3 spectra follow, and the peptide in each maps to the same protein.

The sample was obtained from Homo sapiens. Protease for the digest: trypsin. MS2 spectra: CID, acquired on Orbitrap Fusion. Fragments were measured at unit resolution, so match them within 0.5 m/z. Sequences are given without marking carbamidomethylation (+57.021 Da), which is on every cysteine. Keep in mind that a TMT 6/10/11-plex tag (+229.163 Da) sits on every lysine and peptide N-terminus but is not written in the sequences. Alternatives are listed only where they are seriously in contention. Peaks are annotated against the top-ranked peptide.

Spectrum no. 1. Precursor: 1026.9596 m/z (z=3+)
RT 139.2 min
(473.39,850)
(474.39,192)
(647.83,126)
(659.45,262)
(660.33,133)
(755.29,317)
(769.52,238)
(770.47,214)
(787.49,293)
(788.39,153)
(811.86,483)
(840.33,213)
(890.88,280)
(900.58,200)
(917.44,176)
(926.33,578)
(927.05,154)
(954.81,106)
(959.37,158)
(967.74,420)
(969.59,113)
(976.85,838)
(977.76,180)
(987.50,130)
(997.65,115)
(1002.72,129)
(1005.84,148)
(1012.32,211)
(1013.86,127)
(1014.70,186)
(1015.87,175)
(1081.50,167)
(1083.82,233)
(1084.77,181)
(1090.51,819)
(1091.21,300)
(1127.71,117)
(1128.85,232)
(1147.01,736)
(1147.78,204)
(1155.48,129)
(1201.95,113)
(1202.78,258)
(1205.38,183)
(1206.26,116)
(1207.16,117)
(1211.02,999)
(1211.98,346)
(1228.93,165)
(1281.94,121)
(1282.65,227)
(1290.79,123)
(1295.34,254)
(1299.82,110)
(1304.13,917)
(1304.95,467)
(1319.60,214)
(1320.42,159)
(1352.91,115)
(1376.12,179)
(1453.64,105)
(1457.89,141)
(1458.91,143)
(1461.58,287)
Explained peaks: 1211.02 (b19²⁺), 1304.13 (b20²⁺), 473.39 (y2), 976.85 (b15²⁺), 1090.51 (b17²⁺), 1147.01 (b18²⁺), 926.33 (b14²⁺), 811.86 (b11²⁺), 967.74 (b15-H2O²⁺), 755.29 (b10²⁺), 787.49 (y4), 890.88 (b13²⁺), 659.45 (y3), 769.52 (y4-H2O), 1083.82 (b6), 1319.60 (y20²⁺), 840.33 (b12²⁺), 900.58 (y5), 474.39 (y2 isotope), 1014.70 (y6), 1084.77 (b6 isotope), 1376.12 (y21²⁺), 1228.93 (y8), 788.39 (y4 isotope), 1458.91 (y11 isotope), 1457.89 (y11), 660.33 (y3 isotope), 647.83 (b8²⁺), 1127.71 (y7), 997.65 (y6-NH3), 1201.95 (b19-H2O²⁺), 1299.82 (y9)
Top candidate: VINLGKPLTNLGTATLNIQWPK (0.99)

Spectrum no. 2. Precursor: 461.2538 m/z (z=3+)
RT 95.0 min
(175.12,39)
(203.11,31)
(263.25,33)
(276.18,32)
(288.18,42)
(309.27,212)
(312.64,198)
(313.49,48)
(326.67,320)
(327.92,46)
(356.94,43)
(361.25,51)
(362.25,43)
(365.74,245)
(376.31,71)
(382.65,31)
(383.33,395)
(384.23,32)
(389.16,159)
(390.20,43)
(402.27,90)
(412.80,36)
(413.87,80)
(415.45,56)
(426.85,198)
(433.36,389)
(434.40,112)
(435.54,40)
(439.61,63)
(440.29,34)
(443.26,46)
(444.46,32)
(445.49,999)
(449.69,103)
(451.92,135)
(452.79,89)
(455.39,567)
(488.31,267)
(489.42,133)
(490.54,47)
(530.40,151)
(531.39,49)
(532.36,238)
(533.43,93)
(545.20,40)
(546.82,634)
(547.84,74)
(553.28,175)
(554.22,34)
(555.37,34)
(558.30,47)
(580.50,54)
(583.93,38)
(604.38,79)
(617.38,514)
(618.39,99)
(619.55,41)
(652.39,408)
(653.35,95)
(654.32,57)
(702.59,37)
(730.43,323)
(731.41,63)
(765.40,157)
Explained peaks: 455.39 (parent-H2O³⁺), 617.38 (y5), 652.39 (b3), 383.33 (b4²⁺), 730.43 (y6), 326.67 (b3²⁺), 365.74 (y6²⁺), 309.27 (y5²⁺), 426.85 (b5²⁺), 553.28 (b2), 765.40 (b4), 530.40 (y4), 618.39 (y5 isotope), 653.35 (b3 isotope), 402.27 (y3), 604.38 (b8²⁺), 731.41 (y6 isotope), 415.45 (y7²⁺), 531.39 (y4 isotope), 288.18 (y2), 175.12 (y1), 554.22 (b2 isotope)
Top candidate: CYVLSQNLR (0.99)

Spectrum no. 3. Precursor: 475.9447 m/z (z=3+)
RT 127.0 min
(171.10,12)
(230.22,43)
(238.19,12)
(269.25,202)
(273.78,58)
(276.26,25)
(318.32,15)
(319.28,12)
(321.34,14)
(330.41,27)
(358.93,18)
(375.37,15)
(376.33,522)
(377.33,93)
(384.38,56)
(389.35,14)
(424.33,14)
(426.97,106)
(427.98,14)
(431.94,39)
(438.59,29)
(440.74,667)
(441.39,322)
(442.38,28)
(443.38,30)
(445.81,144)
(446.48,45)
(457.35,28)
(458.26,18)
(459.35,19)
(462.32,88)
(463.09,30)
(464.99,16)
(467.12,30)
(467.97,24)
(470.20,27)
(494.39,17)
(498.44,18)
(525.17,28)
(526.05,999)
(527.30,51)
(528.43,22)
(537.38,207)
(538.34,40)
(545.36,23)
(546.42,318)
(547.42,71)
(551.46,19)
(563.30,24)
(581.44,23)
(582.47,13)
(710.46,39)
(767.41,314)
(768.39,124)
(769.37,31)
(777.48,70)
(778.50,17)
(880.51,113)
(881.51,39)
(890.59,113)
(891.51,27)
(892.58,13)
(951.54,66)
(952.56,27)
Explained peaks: 526.05 (b8²⁺), 440.74 (b6²⁺), 376.33 (y1), 546.42 (y3), 767.41 (b5), 768.39 (b5 isotope), 880.51 (b6), 377.33 (y1 isotope), 547.42 (y3 isotope), 951.54 (b7), 273.78 (y3²⁺), 384.38 (b5²⁺), 710.46 (b4), 881.51 (b6 isotope), 457.35 (y2-H2O), 330.41 (y4²⁺), 952.56 (b7 isotope), 563.30 (b3), 545.36 (b3-H2O)
Top candidate: DSMFGIAVK (0.99)

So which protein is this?
Integrin alpha-6 (ITGA6, P23229).

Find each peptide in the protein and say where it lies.
CYVLSQNLR (154-162), DSMFGIAVK (413-421), VINLGKPLTNLGTATLNIQWPK (875-896).

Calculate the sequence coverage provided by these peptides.
Residue count: 40 covered of 1130 total (4%).